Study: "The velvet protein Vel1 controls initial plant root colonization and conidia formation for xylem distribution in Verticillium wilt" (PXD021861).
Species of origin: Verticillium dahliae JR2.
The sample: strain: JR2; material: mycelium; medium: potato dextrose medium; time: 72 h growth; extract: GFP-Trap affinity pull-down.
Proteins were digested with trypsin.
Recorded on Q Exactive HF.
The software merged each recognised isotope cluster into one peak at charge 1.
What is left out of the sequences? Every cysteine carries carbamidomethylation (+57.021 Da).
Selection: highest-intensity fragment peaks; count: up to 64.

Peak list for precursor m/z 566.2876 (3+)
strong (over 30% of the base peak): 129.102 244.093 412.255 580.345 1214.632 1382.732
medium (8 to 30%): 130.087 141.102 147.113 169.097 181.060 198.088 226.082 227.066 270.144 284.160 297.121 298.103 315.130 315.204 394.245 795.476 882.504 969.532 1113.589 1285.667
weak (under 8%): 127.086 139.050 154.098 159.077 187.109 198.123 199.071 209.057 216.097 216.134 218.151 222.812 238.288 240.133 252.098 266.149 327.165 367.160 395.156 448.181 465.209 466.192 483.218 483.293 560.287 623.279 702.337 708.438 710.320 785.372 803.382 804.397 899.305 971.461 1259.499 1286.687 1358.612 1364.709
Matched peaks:
147.113	y1
218.151	y2
315.204	y3
412.255	y4
483.293	y5
580.345	y6
708.438	y7
795.476	y8
882.504	y9
969.532	y10
1113.589	y12
1214.632	y13
1285.667	y14
1382.732	y15
244.093	b2
315.130	b3
483.218	b5
129.102	y1-H2O
130.087	y1-NH3
394.245	y4-H2O
1364.709	y15-H2O
226.082	b2-H2O
227.066	b2-NH3
297.121	b3-H2O
298.103	b3-NH3
395.156	b4-NH3
465.209	b5-H2O
466.192	b5-NH3
623.279	b7-H2O
710.320	b8-H2O
216.097	a2
560.287	precursor-H2O+++
141.102	internal AP-CO
159.077	internal TG
169.097	internal AP
198.123	internal SK-H2O
216.134	internal SK
240.133	internal APA
266.149	internal PAP
270.144	internal PAT
327.165	internal PATG
Interpretation: QDAPATGSSSSKPAPPAK (near certain, 99%)
Error: -1.1 ppm | Share of listed intensity explained: 87% | Bond coverage: 15 of 17 | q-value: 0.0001 | Measured neutral mass: 1695.841 Da | Order taken from the database: Q1-D2, G7-S8